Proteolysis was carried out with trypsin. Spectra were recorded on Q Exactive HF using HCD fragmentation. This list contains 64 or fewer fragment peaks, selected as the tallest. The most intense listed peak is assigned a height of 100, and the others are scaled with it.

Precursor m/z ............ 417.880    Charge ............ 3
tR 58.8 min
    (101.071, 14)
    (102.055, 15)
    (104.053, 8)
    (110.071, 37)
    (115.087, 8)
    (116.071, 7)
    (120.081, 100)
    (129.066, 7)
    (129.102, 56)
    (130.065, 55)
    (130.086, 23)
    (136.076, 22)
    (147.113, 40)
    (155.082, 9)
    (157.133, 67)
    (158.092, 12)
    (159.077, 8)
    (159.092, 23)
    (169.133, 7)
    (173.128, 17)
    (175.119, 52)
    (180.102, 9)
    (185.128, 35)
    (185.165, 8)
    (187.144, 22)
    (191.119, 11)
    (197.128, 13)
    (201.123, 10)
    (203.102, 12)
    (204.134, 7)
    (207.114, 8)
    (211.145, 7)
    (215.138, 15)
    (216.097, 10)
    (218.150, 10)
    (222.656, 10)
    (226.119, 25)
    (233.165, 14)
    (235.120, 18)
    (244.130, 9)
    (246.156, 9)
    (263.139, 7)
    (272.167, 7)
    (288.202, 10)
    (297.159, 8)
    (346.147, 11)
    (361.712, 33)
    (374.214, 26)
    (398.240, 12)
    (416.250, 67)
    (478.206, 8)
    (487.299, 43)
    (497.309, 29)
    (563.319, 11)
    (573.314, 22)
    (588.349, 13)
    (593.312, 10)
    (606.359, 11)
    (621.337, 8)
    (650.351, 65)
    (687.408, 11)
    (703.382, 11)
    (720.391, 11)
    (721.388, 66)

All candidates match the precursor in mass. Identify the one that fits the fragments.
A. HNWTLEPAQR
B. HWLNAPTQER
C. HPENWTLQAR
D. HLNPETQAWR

Final answer: C, HPENWTLQAR. Matched ions (b and y): 2 for A, 1 for B, 7 for C and 1 for D.

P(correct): 99%
Explained peaks:
101.07: immonium Q
102.06: immonium E
110.07: immonium H
158.09: y1-17
159.09: immonium W
175.12: y1
235.12: b2
246.16: y2
346.15: b3-18
374.21: y3
478.21: b4
487.30: y4
588.35: y5